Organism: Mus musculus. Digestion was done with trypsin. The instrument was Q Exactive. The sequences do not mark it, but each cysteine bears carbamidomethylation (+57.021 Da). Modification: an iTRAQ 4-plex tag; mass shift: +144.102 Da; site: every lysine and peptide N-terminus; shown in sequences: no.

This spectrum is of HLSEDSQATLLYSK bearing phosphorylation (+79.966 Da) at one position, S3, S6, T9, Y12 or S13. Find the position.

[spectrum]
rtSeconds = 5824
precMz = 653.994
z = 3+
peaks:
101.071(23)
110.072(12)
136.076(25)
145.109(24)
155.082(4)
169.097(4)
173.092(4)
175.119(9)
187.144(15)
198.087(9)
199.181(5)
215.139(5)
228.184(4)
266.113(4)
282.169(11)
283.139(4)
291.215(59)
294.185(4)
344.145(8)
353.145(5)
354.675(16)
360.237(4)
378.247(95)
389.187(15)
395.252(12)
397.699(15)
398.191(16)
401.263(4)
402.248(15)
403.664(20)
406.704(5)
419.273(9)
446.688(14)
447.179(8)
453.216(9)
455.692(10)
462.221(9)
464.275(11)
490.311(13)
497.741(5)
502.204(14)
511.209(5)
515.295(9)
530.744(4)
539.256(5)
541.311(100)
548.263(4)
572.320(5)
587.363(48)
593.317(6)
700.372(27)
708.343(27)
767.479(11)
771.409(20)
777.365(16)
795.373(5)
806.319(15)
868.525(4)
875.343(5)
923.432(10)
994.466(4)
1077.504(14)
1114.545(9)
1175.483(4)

HLS[Phospho]EDSQATLLYSK, modified at S3. b5 2+ at 403.664 and b5 at 806.319 will fit S3 but will not fit S6. Ion evidence (b5 2+ at 403.664, b6 2+ at 447.179 and b5 at 806.319) fits S3, not T9. Putting the modification on S3 matches b5 2+ at 403.664, y3 at 541.311 and b5 at 806.319; putting it on Y12 does not.

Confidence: secure
Matched peaks: {"y1": 291.215, "y2": 378.247, "y3": 541.311, "y5": 767.479, "y6": 868.525, "b1": 282.169, "b2": 395.252, "b5": 806.319, "b5 2+": 403.664, "b6 2+": 447.179, "b7 2+": 511.209, "y2-H2O": 360.237, "b3-H3PO4": 464.275, "b4-H3PO4": 593.317, "b5-H3PO4": 708.343, "b5-H3PO4 2+": 354.675, "b6-H3PO4": 795.373, "b6-H2O": 875.343, "b6-H3PO4 2+": 398.191, "b7-H3PO4": 923.432, "b7-H3PO4 2+": 462.221, "b7-H2O 2+": 502.204, "b8-H3PO4": 994.466, "b8-H3PO4 2+": 497.741, "b9-H2O": 1175.483, "b9-H3PO4 2+": 548.263, "int. AT-H2O": 155.082, "int. AT": 173.092, "int. TL-CO": 187.144, "int. TL": 215.139, "imm. Q": 101.071, "imm. H": 110.072, "imm. Y": 136.076, "whole tag": 145.109}
Likely also present: LEQGQAIDDLM[Oxidation]PAQK [z=3] - y2 419.273, y3 490.311, b3 515.295, b4 572.320, y4 587.363, b5 700.372, b6 771.409, b9 1114.545